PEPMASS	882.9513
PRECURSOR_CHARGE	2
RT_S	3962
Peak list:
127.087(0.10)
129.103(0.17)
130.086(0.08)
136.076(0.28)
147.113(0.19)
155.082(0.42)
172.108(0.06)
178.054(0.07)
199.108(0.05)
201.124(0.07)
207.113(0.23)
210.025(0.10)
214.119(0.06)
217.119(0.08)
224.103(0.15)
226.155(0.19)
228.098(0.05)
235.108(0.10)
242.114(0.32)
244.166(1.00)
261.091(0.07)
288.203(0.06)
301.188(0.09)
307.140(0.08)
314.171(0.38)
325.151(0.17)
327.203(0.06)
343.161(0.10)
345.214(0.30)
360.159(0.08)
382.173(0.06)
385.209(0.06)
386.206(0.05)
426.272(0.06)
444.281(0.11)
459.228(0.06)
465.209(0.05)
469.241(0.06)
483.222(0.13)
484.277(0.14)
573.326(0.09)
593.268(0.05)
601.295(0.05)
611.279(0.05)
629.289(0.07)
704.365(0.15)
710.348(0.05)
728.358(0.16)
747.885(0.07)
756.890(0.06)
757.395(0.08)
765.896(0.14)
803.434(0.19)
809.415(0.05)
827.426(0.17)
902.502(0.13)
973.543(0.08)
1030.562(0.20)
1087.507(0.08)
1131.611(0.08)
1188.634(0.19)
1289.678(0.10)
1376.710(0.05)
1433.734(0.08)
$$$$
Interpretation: YAPGSTGTGAVVMEVTPK [high]
Modifications: none; Elemental formula: C77H125N19O26S; Intensity explained: 69%; Bond coverage: 16 of 17; Order not fixed by the main ion series: Y1-A2
Assigned peaks:
- 147.113: y_1
- 244.166: y_2
- 345.214: y_3
- 444.281: y_4
- 573.326: y_5
- 704.365: y_6
- 803.434: y_7
- 902.502: y_8
- 973.543: y_9
- 1030.562: y_10
- 1131.611: y_11
- 1188.634: y_12
- 1289.678: y_13
- 1376.710: y_14
- 1433.734: y_15
- 765.896: y_16^2+
- 235.108: b_2
- 129.103: y_1-H2O
- 130.086: y_1-NH3
- 226.155: y_2-H2O
- 327.203: y_3-H2O
- 426.272: y_4-H2O
- 756.890: y_16-H2O^2+
- 207.113: a_2
- 127.087: internal PG-CO
- 155.082: internal PG
- 199.108: internal TP
- 201.124: internal VT
- 224.103: internal PGS-H2O
- 242.114: internal PGS
- 261.091: internal ME
- 343.161: internal PGST
- 360.159: internal VME
- 459.228: internal VVME
- 136.076: immonium Y
- 757.395: y_16-H2O^2+ isotope

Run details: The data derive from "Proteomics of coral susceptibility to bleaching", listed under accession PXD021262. Sample conditions: organism: Montipora capitata; material: coral tissue and skeletal matrix. Digestion was done with trypsin. Recorded with HCD fragmentation (instrument: Q Exactive).